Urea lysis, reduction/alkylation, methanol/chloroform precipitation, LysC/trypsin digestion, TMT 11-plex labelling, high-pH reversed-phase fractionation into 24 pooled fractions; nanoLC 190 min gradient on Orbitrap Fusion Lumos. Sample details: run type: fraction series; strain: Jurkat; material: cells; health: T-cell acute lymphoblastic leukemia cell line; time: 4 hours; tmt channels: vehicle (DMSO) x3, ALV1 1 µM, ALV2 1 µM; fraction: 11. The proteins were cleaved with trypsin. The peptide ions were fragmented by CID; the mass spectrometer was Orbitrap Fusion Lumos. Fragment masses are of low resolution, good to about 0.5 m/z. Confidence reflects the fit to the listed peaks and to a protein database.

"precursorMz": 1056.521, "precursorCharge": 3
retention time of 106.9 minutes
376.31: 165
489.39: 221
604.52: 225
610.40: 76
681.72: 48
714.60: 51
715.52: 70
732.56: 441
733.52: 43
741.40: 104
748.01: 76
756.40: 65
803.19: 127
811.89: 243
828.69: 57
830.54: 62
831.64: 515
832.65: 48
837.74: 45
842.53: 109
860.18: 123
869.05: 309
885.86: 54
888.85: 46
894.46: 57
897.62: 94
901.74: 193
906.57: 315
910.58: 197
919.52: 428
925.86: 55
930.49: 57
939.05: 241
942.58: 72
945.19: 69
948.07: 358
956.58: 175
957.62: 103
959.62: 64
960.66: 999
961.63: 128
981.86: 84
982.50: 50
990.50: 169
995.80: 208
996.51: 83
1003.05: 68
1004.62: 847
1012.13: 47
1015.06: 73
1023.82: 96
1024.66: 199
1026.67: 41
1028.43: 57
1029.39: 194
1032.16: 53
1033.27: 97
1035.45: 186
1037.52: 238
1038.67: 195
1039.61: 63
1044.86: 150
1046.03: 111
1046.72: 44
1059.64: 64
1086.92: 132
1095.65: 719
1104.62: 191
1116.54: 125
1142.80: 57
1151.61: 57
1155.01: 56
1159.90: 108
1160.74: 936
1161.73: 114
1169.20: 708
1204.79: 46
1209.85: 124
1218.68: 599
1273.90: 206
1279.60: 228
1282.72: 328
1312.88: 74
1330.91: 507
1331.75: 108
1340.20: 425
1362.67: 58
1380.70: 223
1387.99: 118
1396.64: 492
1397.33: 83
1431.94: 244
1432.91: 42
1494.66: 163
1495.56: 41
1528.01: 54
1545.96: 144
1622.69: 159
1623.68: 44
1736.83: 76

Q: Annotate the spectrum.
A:
376.31,y1 +K[+229.1629]
489.39,y2 +L
604.52,y3 +D
732.56,y4 +Q
831.64,y5 +V
960.66,y6 +E
1059.64,y7 +V
1160.74,y8 +T
1273.90,y9 +L
1330.91,y10 +G
1431.94,y11 +T
1545.96,y12 +N
837.74,y13 2+ +Q
945.19,y15 2+ +TN
1026.67,y16 2+ +Y
610.40,b3 +[+229.1629]-HNE
741.40,b4 +M
842.53,b5 +T
956.58,b6 +N
1116.54,b7 +C[+57.0215]
1279.60,b8 +Y
1380.70,b9 +T
1494.66,b10 +N
748.01,b10 2+
1622.69,b11 +Q
811.89,b11 2+
1736.83,b12 +N
869.05,b12 2+
919.52,b13 2+ +T
948.07,b14 2+ +G
1004.62,b15 2+ +L
1104.62,b17 2+ +TV
1169.20,b18 2+ +E
1218.68,b19 2+ +V
1282.72,b20 2+ +Q
1340.20,b21 2+ +D
1396.64,b22 2+ +L
714.60,y4-H2O
715.52,y4-NH3
942.58,y6-H2O
1142.80,y8-H2O
1312.88,y10-H2O
1528.01,y12-H2O
828.69,y13-H2O 2+
1362.67,b9-H2O
803.19,b11-H2O 2+
860.18,b12-H2O 2+
910.58,b13-H2O 2+
939.05,b14-H2O 2+
1095.65,b17-H2O 2+
1209.85,b19-H2O 2+
733.52,y4 isotope
832.65,y5 isotope
957.62,b6 isotope
961.63,y6 isotope
1161.73,y8 isotope
1331.75,y10 isotope
1432.91,y11 isotope
1495.56,b10 isotope
1623.68,b11 isotope

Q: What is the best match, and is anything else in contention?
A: [+229.1629]-HNEMTNC[+57.0215]YTNQNTGLTVEVQDLK[+229.1629]
Confidence: 99%
Next best: nothing close

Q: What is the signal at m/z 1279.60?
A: m/z 1279.60 is identified as b8, representing the first 8 residues (HNEMTNCY), charge 1+.

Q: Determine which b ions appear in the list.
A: b3, b4, b5, b6, b7, b8, b9, b10, b11, b12, b13, b14, b15, b17, b18, b19, b20, b21 and b22.

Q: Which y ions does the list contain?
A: y1, y2, y3, y4, y5, y6, y7, y8, y9, y10, y11, y12, y13, y15 and y16.

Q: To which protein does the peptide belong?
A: Serine/threonine-protein kinase greatwall (MASTL, Q96GX5), residues 470 to 492.